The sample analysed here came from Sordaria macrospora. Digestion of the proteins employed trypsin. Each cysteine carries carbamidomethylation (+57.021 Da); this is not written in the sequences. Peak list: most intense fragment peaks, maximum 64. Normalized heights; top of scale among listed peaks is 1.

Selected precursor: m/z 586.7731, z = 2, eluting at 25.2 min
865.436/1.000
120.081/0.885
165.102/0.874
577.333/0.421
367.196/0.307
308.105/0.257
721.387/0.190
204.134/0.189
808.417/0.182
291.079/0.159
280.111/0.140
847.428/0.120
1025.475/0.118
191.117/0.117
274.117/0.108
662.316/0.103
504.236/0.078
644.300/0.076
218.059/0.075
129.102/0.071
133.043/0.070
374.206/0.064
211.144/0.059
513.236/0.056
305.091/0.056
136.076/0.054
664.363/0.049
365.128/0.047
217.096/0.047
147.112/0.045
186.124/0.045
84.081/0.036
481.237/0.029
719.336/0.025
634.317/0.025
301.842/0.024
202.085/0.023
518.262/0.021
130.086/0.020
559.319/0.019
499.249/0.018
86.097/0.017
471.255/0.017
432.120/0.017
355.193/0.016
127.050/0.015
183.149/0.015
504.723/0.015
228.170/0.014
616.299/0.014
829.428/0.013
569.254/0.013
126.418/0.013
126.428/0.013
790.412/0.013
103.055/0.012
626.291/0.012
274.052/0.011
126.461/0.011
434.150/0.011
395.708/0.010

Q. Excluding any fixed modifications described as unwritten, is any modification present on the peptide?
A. Nope.

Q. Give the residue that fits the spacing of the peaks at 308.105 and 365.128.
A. The gap amounts to 57.023; the matching residue is glycine (G) at residue mass 57.021.

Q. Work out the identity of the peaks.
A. immonium K-NH3 84.081; immonium L/I 86.097; immonium F 120.081; y1-H2O+ 129.102; y1-NH3+ 130.086; immonium C(cam) 133.043; immonium Y 136.076; y1+ 147.112; internal PL-CO 183.149; y2-H2O+ 186.124; y2+ 204.134; internal PL 211.144; internal CG 218.059; a2+ 280.111; internal CGS 305.091; b2+ 308.105; internal GSPL 355.193; b3+ 365.128; y3+ 367.196; internal PLY 374.206; y8-H2O++ 395.708; b4-H2O+ 434.150; y10-H2O++ 504.236; y10-NH3++ 504.723; y10++ 513.236; y5+ 577.333; y6+ 664.363; y7+ 721.387; y8-H2O+ 790.412; y8+ 808.417; y9-H2O+ 847.428; y9+ 865.436; y10+ 1025.475

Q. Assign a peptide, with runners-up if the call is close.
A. FCGSGSPLYGK
Match confidence: near certain
Alternative assignments: n/a

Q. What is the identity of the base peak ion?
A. The peak at m/z 865.436 comes from y9+, that is, the last 9 residues (GSGSPLYGK), charge 1+.

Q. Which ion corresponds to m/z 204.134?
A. Ion y2+ is the peak at m/z 204.134: the last 2 residues (GK), charge 1+.

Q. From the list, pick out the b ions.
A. b2 and b3.